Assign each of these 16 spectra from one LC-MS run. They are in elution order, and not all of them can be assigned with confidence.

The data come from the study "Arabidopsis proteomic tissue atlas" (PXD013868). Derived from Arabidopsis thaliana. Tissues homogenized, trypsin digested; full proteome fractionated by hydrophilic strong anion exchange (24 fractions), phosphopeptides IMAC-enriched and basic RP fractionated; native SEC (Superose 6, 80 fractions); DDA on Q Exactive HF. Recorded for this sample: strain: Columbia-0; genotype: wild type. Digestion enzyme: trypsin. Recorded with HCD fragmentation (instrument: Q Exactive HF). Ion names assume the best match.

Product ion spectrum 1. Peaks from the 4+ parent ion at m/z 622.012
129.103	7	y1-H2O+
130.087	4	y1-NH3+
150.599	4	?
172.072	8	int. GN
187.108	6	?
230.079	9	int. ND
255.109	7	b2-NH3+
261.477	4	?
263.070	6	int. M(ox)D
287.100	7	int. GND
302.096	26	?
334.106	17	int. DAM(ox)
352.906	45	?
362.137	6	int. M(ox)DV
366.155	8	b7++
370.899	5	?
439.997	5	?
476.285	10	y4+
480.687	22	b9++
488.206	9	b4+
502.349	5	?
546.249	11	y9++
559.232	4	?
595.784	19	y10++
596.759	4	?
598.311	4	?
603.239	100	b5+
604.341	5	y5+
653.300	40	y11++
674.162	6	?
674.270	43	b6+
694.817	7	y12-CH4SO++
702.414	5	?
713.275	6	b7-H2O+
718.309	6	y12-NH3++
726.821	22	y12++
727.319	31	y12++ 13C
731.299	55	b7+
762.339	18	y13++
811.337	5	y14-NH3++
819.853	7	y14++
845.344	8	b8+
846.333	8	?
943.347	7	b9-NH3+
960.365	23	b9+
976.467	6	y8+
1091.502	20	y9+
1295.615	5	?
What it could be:
  DRSEDAGNDAM(ox)DVDDEQQSNKK via the M+2 peak | 99%
Mods: oxidation on M11 | Calculated monoisotopic mass: 2482.0150 Da

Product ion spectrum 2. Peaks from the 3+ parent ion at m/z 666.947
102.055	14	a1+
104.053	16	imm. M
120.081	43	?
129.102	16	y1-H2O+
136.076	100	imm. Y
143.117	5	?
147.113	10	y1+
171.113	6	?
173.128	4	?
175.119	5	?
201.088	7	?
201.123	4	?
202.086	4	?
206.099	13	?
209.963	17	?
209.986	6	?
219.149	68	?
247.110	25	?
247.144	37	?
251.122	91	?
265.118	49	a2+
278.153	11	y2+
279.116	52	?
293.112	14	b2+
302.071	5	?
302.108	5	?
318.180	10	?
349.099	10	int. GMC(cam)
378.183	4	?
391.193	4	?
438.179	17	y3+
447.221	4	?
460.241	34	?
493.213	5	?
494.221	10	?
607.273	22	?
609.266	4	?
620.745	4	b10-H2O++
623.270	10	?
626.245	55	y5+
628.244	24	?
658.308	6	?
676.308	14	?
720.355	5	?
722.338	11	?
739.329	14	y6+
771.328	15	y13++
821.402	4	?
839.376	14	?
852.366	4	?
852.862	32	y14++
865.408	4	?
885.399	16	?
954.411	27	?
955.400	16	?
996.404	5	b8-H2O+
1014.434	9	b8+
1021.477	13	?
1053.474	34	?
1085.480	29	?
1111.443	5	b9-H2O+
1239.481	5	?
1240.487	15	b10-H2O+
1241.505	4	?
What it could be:
  EYYSARDEN(deam)EIGMC(cam)MK via the M+2 peak | 70%
  EYYSARDENEIGMC(cam)MK via the M+3 peak | 20%

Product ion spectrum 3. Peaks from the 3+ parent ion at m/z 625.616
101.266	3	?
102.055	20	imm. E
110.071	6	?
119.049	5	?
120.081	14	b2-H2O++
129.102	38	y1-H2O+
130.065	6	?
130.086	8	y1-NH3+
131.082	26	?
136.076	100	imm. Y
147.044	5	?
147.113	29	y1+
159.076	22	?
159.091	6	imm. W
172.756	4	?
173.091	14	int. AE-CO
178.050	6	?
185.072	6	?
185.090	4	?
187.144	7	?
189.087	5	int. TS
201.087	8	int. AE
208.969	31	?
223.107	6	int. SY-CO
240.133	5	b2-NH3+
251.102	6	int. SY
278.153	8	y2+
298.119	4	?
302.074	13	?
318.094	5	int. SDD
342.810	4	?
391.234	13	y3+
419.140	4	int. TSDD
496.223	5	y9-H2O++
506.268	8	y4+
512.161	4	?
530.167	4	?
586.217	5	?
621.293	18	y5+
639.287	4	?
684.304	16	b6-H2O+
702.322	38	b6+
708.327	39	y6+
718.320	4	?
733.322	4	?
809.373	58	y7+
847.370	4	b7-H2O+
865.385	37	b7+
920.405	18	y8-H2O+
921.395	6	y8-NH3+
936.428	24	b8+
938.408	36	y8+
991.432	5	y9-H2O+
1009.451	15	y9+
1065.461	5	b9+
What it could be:
  KQWGDSYAETSDDLMK via the M+1 peak | 99%
Mods: none | Calculated monoisotopic mass: 1872.8200 Da

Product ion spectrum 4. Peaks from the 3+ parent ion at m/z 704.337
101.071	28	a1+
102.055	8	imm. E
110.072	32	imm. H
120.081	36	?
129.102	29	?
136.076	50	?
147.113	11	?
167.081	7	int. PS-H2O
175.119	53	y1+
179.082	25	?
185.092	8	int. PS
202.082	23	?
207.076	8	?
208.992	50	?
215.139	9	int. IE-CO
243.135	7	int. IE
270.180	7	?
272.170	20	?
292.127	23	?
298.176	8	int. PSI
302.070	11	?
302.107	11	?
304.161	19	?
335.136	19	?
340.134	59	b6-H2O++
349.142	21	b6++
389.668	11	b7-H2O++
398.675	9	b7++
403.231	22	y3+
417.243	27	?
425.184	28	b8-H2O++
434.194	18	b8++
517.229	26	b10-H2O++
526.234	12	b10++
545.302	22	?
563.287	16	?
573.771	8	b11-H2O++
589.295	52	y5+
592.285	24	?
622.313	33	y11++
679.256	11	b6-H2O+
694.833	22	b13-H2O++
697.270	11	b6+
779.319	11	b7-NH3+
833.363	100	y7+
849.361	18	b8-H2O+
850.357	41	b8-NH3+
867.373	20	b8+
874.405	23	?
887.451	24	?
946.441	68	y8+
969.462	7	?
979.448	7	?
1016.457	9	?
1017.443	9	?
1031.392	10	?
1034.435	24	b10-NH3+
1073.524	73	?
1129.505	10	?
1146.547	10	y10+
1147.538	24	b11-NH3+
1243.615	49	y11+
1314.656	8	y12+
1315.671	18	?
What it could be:
  QC(cam)AEAHVAPSIIEDGEIDR via the M+1 peak | 99%
Mods: carbamidomethylation on C2 | Calculated monoisotopic mass: 2108.9797 Da

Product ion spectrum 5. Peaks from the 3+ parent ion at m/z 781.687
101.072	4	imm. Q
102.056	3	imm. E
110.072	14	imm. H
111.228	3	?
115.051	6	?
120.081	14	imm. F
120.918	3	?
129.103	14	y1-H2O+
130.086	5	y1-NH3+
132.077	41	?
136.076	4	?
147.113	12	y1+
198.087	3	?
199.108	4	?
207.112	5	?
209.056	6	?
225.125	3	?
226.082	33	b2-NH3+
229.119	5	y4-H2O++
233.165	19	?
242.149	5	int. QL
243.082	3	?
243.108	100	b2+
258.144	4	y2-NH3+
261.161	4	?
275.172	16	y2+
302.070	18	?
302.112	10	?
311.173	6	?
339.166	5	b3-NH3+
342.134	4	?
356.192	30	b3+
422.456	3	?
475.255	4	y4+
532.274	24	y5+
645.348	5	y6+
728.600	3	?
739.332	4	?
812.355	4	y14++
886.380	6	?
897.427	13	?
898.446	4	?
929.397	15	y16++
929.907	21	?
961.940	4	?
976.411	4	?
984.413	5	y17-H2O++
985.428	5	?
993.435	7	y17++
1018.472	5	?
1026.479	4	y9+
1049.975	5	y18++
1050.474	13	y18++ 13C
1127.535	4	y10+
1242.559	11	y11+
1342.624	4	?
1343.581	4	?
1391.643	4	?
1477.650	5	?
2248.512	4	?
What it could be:
  NQLQSFM(ox)SFDTEDHLGAEQK via the M+2 peak | 99%
Mods: oxidation on M7 | Calculated monoisotopic mass: 2340.0328 Da

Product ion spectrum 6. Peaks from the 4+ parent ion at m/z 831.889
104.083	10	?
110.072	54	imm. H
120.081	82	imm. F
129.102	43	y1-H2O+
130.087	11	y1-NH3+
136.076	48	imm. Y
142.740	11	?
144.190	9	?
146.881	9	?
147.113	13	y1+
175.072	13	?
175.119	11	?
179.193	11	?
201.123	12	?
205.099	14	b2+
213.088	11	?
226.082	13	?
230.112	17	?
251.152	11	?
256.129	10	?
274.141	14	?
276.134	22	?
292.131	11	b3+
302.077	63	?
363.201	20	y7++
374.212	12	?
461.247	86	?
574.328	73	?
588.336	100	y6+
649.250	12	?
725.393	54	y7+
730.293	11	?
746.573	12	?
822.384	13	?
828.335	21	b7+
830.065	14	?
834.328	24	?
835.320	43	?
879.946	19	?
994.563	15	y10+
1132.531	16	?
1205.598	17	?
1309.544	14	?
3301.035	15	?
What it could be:
  FGSM(ox)FQNPDFQIDKDSYEYGVLHPVASSK via the M+2 peak | 85%
Mods: oxidation on M4 | Calculated monoisotopic mass: 3321.5288 Da

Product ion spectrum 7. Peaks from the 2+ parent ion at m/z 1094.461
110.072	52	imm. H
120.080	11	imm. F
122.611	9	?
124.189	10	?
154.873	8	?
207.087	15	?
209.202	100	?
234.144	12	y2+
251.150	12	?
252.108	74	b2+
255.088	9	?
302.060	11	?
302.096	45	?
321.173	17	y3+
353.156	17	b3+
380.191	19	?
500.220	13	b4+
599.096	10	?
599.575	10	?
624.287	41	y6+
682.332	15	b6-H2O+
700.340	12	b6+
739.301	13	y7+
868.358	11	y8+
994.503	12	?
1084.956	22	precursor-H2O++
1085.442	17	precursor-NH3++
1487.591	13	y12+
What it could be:
  HNTFSIC(cam)C(cam)WLEDSSESSK via the M+1 peak | 99%
Mods: carbamidomethylation on C7 and carbamidomethylation on C8 | Calculated monoisotopic mass: 2185.9045 Da

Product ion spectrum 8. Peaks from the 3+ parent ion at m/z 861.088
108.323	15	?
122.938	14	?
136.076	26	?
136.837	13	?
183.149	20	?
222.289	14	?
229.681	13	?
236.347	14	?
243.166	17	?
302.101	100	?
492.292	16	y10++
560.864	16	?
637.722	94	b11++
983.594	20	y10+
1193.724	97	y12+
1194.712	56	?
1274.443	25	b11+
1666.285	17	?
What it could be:
  HM(ox)IEDDC(cam)ADNGIPLPNVTGAILAK via the M+1 peak | 60%

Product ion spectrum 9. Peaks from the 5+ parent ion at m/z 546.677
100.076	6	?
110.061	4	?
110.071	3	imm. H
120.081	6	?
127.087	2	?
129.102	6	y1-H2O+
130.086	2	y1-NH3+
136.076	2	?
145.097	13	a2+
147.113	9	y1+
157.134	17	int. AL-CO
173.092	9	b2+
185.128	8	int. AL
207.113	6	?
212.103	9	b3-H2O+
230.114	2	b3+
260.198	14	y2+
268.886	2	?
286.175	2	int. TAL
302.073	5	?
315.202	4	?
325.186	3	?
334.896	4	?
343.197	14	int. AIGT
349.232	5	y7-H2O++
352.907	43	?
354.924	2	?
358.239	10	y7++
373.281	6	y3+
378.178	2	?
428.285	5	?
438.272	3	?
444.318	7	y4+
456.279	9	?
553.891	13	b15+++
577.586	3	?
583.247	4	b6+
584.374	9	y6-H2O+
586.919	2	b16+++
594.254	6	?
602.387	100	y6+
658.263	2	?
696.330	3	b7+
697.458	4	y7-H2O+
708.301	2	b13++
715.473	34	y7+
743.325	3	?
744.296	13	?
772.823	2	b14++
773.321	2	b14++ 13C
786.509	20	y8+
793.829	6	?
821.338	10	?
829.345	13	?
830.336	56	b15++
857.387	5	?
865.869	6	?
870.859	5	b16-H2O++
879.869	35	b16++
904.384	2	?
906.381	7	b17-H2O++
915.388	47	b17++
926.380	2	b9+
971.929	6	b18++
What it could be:
  ATGDTHIDDHHTNEDVALAIGTALLK via the M+1 peak | 99%
Mods: none | Calculated monoisotopic mass: 2727.3464 Da

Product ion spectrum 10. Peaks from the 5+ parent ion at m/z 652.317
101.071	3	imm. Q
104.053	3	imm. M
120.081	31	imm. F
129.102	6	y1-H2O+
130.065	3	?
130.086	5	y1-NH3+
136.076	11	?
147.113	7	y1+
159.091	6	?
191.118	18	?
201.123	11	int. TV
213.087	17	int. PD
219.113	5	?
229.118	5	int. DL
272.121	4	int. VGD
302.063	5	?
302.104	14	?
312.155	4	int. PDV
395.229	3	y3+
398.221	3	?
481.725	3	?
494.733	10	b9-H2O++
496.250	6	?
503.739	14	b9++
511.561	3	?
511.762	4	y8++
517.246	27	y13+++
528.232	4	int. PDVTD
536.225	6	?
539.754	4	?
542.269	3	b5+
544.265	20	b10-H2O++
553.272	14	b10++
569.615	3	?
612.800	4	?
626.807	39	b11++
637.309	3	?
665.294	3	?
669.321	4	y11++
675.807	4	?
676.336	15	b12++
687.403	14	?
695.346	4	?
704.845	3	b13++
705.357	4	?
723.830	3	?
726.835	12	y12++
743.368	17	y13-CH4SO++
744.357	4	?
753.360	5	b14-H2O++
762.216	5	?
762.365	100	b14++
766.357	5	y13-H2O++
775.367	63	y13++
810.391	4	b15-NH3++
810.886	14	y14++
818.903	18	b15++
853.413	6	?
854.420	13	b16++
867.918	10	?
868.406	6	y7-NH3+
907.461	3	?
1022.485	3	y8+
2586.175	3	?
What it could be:
  RQAEGPEHTVFVGDLAPDVTDHM(ox)LTETFK via the M+1 peak | 98%
Mods: oxidation on M23 | Calculated monoisotopic mass: 3255.5506 Da

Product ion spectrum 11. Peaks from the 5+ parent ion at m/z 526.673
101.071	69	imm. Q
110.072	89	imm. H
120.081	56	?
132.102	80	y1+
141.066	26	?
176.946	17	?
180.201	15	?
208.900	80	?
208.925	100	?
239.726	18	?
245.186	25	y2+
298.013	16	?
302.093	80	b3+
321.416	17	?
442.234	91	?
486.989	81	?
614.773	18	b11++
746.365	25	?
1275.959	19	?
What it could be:
  ADDQHAPDIHQLLTQLHHPSQLL via the M+2 peak | 60%

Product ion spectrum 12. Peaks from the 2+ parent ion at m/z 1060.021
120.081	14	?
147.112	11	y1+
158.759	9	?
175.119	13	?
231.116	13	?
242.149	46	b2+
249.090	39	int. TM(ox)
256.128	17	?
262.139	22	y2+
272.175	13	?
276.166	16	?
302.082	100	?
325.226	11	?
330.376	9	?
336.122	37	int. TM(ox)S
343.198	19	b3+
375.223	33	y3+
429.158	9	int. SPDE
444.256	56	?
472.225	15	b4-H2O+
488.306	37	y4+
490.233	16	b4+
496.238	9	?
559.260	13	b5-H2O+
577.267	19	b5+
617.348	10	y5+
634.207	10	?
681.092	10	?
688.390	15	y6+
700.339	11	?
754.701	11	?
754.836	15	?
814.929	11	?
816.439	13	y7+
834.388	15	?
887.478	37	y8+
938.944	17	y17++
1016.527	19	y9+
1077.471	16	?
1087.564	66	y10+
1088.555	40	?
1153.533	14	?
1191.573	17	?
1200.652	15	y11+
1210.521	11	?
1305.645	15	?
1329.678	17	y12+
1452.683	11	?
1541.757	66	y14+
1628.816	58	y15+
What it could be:
  LQTM(ox)SPDEIAEAQAELLDK via the M+1 peak | 99%
Mods: oxidation on M4 | Calculated monoisotopic mass: 2117.0198 Da

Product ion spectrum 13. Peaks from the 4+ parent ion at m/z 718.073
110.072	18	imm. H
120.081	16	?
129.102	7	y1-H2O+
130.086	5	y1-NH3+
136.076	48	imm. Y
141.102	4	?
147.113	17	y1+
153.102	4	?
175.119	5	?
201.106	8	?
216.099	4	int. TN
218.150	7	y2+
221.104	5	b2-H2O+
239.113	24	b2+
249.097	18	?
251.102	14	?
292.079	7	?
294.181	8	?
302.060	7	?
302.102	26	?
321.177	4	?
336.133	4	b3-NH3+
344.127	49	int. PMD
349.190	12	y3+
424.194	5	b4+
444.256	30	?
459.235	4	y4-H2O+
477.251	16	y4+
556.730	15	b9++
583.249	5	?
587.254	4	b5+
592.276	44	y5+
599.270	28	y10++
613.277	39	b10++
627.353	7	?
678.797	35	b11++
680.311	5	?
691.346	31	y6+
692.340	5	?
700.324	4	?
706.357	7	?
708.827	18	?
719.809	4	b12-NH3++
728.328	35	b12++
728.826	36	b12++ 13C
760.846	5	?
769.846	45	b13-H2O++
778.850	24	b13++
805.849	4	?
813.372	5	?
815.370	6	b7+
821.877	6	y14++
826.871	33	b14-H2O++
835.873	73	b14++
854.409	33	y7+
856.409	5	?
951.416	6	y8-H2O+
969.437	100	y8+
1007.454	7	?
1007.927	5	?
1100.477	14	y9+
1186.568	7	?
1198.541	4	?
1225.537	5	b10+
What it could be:
  HTNAYLDC(cam)HLMVTNPMDYVDQMAK via the M+2 peak | 99%
Mods: carbamidomethylation on C8 | Calculated monoisotopic mass: 2866.2547 Da

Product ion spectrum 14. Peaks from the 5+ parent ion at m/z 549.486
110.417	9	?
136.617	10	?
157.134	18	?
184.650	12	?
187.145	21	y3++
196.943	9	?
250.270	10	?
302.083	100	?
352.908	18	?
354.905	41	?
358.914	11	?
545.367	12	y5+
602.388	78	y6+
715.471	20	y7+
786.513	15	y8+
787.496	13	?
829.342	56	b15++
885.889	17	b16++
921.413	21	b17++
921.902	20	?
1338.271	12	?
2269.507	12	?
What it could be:
  ATGDVHIDDHHTNEDIALAIGTALLK via the M+3 peak | 90%
Mods: none | Calculated monoisotopic mass: 2739.3828 Da

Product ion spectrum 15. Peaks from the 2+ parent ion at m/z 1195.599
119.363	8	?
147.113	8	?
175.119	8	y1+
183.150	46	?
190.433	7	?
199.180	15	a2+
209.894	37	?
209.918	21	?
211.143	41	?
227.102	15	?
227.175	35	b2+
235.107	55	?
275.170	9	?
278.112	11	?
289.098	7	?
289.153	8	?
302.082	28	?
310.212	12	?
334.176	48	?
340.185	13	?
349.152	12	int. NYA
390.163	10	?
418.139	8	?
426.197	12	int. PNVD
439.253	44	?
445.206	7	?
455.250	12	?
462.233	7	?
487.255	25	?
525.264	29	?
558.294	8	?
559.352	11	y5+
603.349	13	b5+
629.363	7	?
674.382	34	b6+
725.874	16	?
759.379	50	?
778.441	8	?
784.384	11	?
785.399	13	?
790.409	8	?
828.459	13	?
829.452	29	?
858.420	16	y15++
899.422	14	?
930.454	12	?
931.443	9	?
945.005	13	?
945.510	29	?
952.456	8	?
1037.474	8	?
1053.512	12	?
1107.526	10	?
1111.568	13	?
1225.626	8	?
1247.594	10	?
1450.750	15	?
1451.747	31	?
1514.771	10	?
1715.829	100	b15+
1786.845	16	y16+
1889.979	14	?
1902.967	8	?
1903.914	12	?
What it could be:
  LLVNYAPNVDEEMNIDSLALR via the M+1 peak | 40%
  LLVN(deam)YAPNVDEEMNIDSLALR | 20%

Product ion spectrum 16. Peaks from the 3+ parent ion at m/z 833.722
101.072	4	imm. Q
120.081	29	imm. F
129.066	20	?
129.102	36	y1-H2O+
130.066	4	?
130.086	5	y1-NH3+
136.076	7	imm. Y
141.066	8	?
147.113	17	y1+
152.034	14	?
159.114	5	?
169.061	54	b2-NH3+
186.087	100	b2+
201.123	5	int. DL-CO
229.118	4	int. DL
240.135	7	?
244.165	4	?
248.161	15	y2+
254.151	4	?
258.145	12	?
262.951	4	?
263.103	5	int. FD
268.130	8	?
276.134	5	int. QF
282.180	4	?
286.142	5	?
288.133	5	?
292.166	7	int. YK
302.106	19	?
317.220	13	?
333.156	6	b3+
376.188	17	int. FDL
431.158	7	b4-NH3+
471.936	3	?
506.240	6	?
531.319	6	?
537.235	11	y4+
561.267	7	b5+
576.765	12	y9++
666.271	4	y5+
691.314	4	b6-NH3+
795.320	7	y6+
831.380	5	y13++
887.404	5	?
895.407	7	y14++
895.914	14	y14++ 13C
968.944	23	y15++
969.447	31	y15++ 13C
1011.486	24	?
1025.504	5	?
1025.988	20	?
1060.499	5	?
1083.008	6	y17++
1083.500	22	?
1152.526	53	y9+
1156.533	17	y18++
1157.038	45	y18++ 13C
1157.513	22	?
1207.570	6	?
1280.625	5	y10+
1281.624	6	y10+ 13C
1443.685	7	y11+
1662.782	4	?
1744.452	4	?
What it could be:
  GQFDLFQSMYKPFLEEC(cam)ETK via the M+2 peak | 99%
Mods: carbamidomethylation on C17 | Calculated monoisotopic mass: 2496.1341 Da